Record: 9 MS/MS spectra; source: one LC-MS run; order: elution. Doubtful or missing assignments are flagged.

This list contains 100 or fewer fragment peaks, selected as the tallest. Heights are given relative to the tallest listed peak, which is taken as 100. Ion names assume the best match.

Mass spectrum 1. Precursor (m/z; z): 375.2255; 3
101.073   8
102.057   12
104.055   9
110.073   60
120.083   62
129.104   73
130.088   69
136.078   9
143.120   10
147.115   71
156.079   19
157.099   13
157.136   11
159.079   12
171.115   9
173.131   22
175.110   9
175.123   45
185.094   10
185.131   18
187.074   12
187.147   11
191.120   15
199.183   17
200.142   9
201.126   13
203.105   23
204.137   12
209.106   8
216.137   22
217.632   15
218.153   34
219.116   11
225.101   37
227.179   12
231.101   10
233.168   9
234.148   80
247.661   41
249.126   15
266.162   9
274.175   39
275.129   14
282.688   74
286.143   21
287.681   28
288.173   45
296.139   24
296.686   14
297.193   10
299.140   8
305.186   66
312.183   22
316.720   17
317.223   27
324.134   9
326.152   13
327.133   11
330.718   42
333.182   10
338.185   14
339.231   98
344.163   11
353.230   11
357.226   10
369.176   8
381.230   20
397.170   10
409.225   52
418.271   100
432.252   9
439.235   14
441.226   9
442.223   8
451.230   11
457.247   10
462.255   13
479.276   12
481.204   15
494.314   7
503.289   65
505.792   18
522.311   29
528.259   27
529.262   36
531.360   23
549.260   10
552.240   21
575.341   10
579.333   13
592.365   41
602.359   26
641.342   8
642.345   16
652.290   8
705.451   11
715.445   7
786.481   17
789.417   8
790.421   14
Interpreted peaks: {"imm. E": 102.06, "imm. H": 110.07, "y1-H2O": 129.10, "y1-NH3": 130.09, "y1": 147.12, "a2": 173.13, "y2-H2O": 200.14, "b2": 201.13, "y2": 218.15, "VGE internal": 286.14, "SHA internal": 296.14, "y3": 317.22, "b3": 338.19, "a4": 381.23, "b4": 409.23, "a5": 494.31, "y5": 503.29, "y10++": 505.79, "b5": 522.31, "y6": 602.36, "y7": 715.45, "y8": 786.48}
First choice: ISHAIVGEVAK (confidence 99%)

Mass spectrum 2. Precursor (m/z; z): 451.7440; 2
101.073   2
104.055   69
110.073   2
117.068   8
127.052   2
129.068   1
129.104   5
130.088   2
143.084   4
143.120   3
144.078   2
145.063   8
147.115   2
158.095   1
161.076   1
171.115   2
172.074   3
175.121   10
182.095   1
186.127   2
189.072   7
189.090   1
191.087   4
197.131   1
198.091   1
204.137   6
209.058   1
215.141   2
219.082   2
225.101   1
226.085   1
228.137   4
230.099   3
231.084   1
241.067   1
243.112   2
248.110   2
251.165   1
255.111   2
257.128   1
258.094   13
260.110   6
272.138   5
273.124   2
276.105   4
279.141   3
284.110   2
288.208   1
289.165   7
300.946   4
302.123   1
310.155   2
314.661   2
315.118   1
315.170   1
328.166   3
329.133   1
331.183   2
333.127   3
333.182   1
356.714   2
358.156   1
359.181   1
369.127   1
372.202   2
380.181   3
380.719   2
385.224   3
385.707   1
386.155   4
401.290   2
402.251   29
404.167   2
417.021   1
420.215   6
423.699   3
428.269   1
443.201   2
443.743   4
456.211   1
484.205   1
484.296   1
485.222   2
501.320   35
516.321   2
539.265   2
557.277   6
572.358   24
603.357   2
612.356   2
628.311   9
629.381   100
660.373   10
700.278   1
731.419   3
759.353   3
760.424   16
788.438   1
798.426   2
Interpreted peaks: {"a2": 144.08, "y1-NH3": 158.10, "b2": 172.07, "y1": 175.12, "b3-H2O": 225.10, "b3-NH3": 226.09, "b3": 243.11, "y2": 288.21, "y3": 401.29, "y4": 516.32, "y5": 603.36, "y6": 660.37, "y7": 731.42, "y8": 788.44}
First choice: NGAGSDLIR (confidence 90%)

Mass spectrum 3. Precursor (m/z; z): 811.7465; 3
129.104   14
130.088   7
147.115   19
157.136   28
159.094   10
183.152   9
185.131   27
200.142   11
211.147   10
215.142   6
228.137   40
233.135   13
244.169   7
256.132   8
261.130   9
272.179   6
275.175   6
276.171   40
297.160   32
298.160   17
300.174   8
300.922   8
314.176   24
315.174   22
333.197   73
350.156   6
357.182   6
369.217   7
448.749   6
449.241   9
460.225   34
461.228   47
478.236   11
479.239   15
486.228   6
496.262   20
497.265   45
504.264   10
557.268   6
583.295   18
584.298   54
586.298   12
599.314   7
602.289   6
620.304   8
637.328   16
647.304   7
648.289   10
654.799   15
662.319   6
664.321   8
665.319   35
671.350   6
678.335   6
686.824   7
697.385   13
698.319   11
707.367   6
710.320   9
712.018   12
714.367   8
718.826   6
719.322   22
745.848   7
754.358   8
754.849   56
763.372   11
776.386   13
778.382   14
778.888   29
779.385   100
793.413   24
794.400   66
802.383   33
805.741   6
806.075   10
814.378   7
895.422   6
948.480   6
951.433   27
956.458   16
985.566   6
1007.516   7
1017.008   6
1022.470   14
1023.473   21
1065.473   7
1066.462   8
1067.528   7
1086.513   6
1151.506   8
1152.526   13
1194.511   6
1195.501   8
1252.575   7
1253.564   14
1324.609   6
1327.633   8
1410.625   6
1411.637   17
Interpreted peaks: {"y1-H2O": 129.10, "y1-NH3": 130.09, "y1": 147.12, "imm. W": 159.09, "a2": 272.18, "b2": 300.17, "y4": 449.24, "b8++": 504.26, "y5": 586.30, "y11++": 664.32, "y17+++": 678.34, "y18+++": 712.02, "y6": 714.37, "prec-H2O+++": 805.74, "prec-NH3+++": 806.08, "y16++": 948.48, "y8": 956.46, "b8": 1007.52, "y17++": 1017.01, "y18++": 1067.53, "y11": 1327.63}
First choice: LWTHNLNQVEEINQQHTNSK (confidence 90%)
Likely co-fragmented peptide: IPSATEAGMTAAEDTR, charge 2, m/z 810.89; its peaks: b2 211.15, y2 276.17, b4 369.22, b6 599.31, y6 662.32, y7 763.37, y9 951.43, y10 1022.47, y11 1151.51, y14 1410.63

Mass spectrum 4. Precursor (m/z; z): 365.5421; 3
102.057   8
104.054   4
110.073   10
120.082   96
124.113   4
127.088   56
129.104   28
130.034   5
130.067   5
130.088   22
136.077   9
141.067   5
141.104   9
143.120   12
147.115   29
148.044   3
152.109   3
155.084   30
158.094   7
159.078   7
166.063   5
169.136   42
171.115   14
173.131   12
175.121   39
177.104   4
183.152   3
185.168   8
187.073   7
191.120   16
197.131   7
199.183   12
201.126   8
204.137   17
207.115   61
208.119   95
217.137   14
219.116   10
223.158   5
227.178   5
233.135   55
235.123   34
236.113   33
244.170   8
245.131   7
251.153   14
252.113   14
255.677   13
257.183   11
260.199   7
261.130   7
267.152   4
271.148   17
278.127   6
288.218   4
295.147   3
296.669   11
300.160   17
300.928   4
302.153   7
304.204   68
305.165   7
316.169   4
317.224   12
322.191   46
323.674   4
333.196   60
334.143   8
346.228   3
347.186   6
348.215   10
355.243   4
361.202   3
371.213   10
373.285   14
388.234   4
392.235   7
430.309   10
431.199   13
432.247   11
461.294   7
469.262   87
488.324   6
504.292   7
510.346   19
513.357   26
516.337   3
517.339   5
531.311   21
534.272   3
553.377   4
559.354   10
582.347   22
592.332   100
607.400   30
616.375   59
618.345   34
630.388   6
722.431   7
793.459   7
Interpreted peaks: {"imm. H": 110.07, "imm. F": 120.08, "a2": 127.09, "y1-H2O": 129.10, "y1-NH3": 130.09, "y1": 147.12, "b2": 155.08, "y4++": 255.68, "y2": 260.20, "b3": 302.15, "y5++": 304.20, "PFA internal": 316.17, "FAD internal": 334.14, "y3": 373.29, "y7-H2O++": 388.23, "PFAD internal": 431.20, "PHLL internal": 461.29, "y4": 510.35, "y5": 607.40, "y6": 722.43, "y7": 793.46}
First choice: GPFADPHLLK (confidence 99%)
Likely co-fragmented peptide: LGELLGK, charge 2, m/z 365.23; its peaks: b2 171.12, y2 204.14, b3 300.16, y3 317.22, y4 430.31, y5 559.35, y6 616.38

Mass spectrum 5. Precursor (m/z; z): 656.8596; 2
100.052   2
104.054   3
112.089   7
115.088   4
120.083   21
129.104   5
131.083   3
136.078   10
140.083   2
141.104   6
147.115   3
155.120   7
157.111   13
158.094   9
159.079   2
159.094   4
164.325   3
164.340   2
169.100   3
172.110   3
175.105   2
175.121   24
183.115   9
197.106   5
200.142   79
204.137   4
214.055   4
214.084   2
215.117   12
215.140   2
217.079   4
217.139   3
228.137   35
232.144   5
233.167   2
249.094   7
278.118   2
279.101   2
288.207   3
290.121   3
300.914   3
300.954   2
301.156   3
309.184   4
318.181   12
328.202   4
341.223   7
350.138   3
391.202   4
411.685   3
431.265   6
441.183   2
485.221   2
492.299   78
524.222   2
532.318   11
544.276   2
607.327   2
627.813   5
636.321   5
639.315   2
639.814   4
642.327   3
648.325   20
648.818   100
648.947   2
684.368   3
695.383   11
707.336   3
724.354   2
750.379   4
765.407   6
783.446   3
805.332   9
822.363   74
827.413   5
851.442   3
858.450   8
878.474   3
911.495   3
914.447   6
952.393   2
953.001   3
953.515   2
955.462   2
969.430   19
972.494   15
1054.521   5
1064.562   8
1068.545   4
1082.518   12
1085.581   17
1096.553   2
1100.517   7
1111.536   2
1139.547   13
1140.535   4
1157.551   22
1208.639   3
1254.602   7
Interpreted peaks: {"y1-H2O": 129.10, "imm. Y": 136.08, "y1": 147.12, "a2": 200.14, "y2": 204.14, "b2": 228.14, "y3-NH3": 301.16, "y3": 318.18, "b3": 341.22, "LNY internal": 391.20, "y4": 431.27, "NYY internal": 441.18, "y5": 532.32, "y6": 695.38, "y7": 858.45, "y8-NH3": 955.46, "y8": 972.49, "y9-NH3": 1068.55, "y9": 1085.58}
First choice: NILNYYTINGK (confidence 99%)

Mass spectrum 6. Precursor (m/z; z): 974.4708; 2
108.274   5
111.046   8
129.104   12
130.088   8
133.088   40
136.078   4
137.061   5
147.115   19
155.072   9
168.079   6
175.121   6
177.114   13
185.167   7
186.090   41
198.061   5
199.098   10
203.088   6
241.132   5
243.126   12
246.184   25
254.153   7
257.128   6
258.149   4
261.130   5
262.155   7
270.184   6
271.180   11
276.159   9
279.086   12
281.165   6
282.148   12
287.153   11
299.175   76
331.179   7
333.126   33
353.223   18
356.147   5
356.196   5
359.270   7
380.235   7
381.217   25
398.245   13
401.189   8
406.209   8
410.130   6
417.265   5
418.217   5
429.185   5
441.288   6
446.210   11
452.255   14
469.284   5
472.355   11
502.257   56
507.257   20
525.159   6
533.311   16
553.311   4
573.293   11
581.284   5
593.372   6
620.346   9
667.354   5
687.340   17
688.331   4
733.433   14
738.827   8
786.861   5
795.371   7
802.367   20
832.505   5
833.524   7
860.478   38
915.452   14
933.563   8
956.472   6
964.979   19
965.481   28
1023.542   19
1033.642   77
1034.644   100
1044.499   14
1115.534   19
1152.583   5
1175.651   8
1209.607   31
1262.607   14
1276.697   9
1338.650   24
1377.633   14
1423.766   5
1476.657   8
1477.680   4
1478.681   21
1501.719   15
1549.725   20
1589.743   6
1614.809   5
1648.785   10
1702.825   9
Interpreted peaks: {"y1": 175.12, "y2": 262.16, "b2": 279.09, "y3-H2O": 331.18, "y4": 406.21, "b3": 410.13, "y5": 507.26, "b4": 525.16, "y6": 620.35, "y7": 733.43, "y8": 832.51, "y9": 933.56, "y11": 1175.65, "y12": 1276.70, "y13": 1423.77}
First choice: M[Oxidation]MMDFTNQTVLITGSSR (confidence 50%); MM[Oxidation]MDFTNQTVLITGSSR (confidence 35%)
Likely co-fragmented peptide: ANM[Oxidation]LYEGEYPMVSALSR, charge 2, m/z 973.95; its peaks: b2 186.09, b3 333.13, b4 446.21, y5 533.31, y8 860.48, y9 1023.54, y10 1152.58, y11 1209.61, y12 1338.65, y13 1501.72, y14 1614.81

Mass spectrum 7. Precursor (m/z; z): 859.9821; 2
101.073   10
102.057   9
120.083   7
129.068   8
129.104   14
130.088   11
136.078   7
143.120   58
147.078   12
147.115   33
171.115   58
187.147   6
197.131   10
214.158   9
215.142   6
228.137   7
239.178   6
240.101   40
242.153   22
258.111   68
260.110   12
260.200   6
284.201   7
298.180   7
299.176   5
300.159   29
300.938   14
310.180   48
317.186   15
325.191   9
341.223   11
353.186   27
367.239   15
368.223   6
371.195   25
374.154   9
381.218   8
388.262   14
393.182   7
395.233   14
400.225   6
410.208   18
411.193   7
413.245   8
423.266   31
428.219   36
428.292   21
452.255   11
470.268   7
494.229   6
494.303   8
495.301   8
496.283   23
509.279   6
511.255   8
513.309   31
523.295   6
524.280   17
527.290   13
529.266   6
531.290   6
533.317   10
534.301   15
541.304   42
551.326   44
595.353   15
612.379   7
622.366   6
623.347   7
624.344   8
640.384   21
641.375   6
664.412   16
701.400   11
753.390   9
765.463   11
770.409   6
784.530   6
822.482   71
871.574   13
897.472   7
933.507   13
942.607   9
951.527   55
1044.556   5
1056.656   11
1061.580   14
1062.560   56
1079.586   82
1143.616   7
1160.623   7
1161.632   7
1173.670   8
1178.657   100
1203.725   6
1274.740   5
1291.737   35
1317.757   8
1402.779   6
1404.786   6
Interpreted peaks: {"imm. Q": 101.07, "imm. E": 102.06, "y1-H2O": 129.10, "y1-NH3": 130.09, "imm. Y": 136.08, "a2": 143.12, "y1": 147.12, "b2": 171.12, "TI-CO internal": 187.15, "TI-H2O internal": 197.13, "QL-CO internal": 214.16, "TI internal": 215.14, "VQ internal": 228.14, "EQ-H2O internal": 240.10, "QL internal": 242.15, "EQ internal": 258.11, "b3": 300.16, "y2": 310.18, "QLV internal": 341.22, "IEQ-H2O internal": 353.19, "IEQ internal": 371.20, "a4": 400.23, "b4-H2O": 410.21, "b4-NH3": 411.19, "y3": 423.27, "b4": 428.22, "EQLV internal": 470.27, "a5": 513.31, "b5-H2O": 523.30, "b5-NH3": 524.28, "y9-H2O++": 531.29, "y4-H2O": 533.32, "y4-NH3": 534.30, "b5": 541.30, "y4": 551.33, "b6-H2O": 622.37, "b6-NH3": 623.35, "y5": 664.41, "y12-H2O++": 701.40, "y6": 765.46, "y7": 822.48, "b8": 897.47, "y8-H2O": 933.51, "y8": 951.53, "y9-H2O": 1061.58, "y9-NH3": 1062.56, "y9": 1079.59, "y10-NH3": 1161.63, "y10": 1178.66, "y11": 1291.74, "y12-NH3": 1402.78}
First choice: GIEQLVQEGTIQLYK (confidence 99%)

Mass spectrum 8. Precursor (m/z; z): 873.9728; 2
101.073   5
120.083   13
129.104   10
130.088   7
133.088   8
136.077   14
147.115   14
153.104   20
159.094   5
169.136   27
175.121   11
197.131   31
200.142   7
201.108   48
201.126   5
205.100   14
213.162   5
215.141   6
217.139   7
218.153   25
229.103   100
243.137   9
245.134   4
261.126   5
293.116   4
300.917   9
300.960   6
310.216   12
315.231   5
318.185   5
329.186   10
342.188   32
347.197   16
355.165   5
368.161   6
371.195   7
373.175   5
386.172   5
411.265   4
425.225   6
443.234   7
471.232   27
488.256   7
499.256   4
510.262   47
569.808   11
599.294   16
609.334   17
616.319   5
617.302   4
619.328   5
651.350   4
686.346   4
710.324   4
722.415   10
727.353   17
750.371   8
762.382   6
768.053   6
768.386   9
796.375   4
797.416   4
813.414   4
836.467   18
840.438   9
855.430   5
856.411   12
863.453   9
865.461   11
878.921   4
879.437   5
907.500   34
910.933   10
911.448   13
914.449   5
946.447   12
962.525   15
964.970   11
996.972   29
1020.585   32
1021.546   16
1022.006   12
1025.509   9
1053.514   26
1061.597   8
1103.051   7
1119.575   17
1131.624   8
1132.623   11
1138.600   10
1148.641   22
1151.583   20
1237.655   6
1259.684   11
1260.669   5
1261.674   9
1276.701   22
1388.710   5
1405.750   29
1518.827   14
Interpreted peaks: {"imm. Q": 101.07, "y1-H2O": 129.10, "y1-NH3": 130.09, "imm. Y": 136.08, "y1": 147.12, "y2-H2O": 200.14, "a2": 201.11, "y2-NH3": 201.13, "LV internal": 213.16, "IE-CO internal": 215.14, "MI-CO internal": 217.14, "y2": 218.15, "b2": 229.10, "IE internal": 243.14, "MI internal": 245.13, "YE internal": 293.12, "y3-H2O": 329.19, "b3": 342.19, "y3": 347.20, "EQQ-H2O internal": 368.16, "IEQ internal": 371.20, "EQQ internal": 386.17, "a4": 443.23, "b4": 471.23, "IEQQ internal": 499.26, "y4": 510.26, "b5": 599.29, "y5": 609.33, "b6-NH3": 710.32, "y6": 722.42, "b6": 727.35, "y7": 836.47, "b7": 840.44, "prec-NH3++": 865.46, "y8": 907.50, "y9": 1020.59, "b9": 1025.51, "y10-NH3": 1131.62, "b10": 1138.60, "y10": 1148.64, "y11-NH3": 1259.68, "y11": 1276.70, "y12-NH3": 1388.71, "y12": 1405.75, "y13": 1518.83}
First choice: PMIEQQLANLVYEAK (confidence 90%)

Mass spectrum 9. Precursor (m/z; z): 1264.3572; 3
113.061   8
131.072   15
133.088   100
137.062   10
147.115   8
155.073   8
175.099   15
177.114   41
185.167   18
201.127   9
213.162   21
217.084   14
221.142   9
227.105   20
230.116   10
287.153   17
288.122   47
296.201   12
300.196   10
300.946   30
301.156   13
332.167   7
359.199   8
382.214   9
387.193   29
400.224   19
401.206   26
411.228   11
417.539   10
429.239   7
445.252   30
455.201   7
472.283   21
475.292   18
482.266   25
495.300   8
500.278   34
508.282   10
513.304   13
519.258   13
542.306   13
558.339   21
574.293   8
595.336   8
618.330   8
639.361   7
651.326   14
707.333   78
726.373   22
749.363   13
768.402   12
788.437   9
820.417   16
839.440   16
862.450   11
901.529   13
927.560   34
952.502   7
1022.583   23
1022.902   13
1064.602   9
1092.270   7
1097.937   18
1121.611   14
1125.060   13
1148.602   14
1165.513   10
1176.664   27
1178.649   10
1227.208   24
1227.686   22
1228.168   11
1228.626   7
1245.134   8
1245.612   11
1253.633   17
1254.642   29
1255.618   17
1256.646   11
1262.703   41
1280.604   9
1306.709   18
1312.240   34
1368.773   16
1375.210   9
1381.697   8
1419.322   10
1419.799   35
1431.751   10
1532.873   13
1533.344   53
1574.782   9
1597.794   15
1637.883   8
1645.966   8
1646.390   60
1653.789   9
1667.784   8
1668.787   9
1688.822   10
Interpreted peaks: {"y1": 147.12, "a2": 185.17, "b2": 213.16, "ATG internal": 230.12, "SEA internal": 288.12, "b3": 300.20, "TNIA internal": 400.22, "LSEA internal": 401.21, "b4-H2O": 411.23, "b4": 429.24, "MTIV internal": 445.25, "PEPM internal": 455.20, "a5": 472.28, "y4": 475.29, "b5-H2O": 482.27, "b5": 500.28, "PMTIV internal": 542.31, "b7": 726.37, "y8": 927.56, "y9": 1064.60, "y21++": 1176.66, "y10": 1178.65, "y22++": 1227.21, "y23++": 1262.70, "y11": 1306.71, "y24++": 1312.24, "y25++": 1368.77, "y26++": 1419.32, "y12": 1419.80, "y13": 1532.87, "y28++": 1533.34, "y30-NH3++": 1637.88, "y14": 1645.97, "y30++": 1646.39}
First choice: VLSEAPEPMTIVATGSYTNIALLIQNHPELISQIK (confidence 90%)

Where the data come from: Conditions of this sample: material: bacterial cells; medium: meat simulation medium; time: exponential growth phase. The protease used was trypsin. The measurements used Q Exactive HF-X as the mass spectrometer and HCD for fragmentation.